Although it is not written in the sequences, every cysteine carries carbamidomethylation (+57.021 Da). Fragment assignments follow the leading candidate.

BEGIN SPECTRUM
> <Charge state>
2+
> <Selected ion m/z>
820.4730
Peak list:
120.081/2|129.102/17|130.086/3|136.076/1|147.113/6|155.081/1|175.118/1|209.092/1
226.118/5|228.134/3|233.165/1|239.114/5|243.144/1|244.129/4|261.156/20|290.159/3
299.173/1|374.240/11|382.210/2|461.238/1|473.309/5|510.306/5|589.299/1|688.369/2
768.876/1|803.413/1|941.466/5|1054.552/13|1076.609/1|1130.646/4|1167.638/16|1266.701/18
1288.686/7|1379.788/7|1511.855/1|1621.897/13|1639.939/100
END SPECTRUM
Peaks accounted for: precursor 1639.939, y2 261.156, b13 1266.701, y1-H2O 129.102, b12 1167.638, b11 1054.552, y3 374.240, b14 1379.788, y1 147.113, b6 510.306, b10 941.466, b3-NH3 226.118, y4 473.309, y2-NH3 244.129, y10 1130.646, int(IN) 228.134, y1-NH3 130.086, int(GP) 155.081, y15 1511.855, b3 243.144
Interpretation: KGGPGITQSDLLVINK
Est. probability: 0.99
Runners-up: none close
Mods: none; Molecular formula: C72H126N20O23; Calculated monoisotopic mass: 1638.9305 Da; Mass error: +0.6 ppm; Intensity explained: 84%; Bond coverage: 9 of 15; Order taken from the database: P4-I6, T7-D10

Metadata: Origin (species): Nematostella vectensis. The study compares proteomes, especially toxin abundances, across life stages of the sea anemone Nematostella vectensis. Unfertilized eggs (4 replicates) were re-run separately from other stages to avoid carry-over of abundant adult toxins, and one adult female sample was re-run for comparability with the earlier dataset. The sample was digested using trypsin. Which instrument? Q Exactive. The software merged each recognised isotope cluster into one peak at charge 1.